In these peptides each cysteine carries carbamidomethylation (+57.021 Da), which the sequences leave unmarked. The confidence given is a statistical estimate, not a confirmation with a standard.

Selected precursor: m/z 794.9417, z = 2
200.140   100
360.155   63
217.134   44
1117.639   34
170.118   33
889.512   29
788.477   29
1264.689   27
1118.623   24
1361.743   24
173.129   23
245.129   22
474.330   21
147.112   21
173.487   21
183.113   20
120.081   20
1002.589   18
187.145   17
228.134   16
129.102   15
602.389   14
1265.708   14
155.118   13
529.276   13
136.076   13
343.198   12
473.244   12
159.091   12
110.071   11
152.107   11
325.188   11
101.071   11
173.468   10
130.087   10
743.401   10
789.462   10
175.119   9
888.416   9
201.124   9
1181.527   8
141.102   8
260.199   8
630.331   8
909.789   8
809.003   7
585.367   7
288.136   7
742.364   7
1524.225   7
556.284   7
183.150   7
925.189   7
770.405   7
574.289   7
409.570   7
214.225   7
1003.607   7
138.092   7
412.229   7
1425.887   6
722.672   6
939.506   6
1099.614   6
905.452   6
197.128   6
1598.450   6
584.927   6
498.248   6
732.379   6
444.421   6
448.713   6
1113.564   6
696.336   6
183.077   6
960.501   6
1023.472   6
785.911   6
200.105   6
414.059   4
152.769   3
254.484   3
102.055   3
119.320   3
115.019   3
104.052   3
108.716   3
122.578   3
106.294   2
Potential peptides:
- NLPFDLTWQK[+86.0368]LK: 90%
Formula: C76H117N17O20; Calculated monoisotopic mass: 1587.8661 Da; Share of listed intensity explained: 46%; Bond coverage: 10 of 11; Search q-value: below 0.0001; Protein: Myelin expression factor 2 (Myef2, Q8C854); Neutral mass: 1587.869 Da
Identified fragments: 101.071 = Q immonium | 120.081 = F immonium | 129.102 = y(1)-H2O | 130.087 = y(1)-NH3 | 147.112 = y(1) | 159.091 = W immonium | 200.140 = a(2) | 228.134 = b(2) | 260.199 = y(2) | 325.188 = b(3) | 360.155 = internal PFD | 474.330 = y(3) | 529.276 = internal WQK[+86.0368] | 574.289 = internal PFDLT | 585.367 = y(4)-NH3 | 602.389 = y(4) | 788.477 = y(5) | 889.512 = y(6) | 1002.589 = y(7) | 1099.614 = y(8)-H2O | 1117.639 = y(8) | 1264.689 = y(9) | 1361.743 = y(10)

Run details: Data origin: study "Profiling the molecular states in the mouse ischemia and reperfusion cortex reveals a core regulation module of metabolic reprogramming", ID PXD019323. Taxon: Mus musculus. Peptides were generated by digestion with trypsin. Setup: Q Exactive Plus, HCD.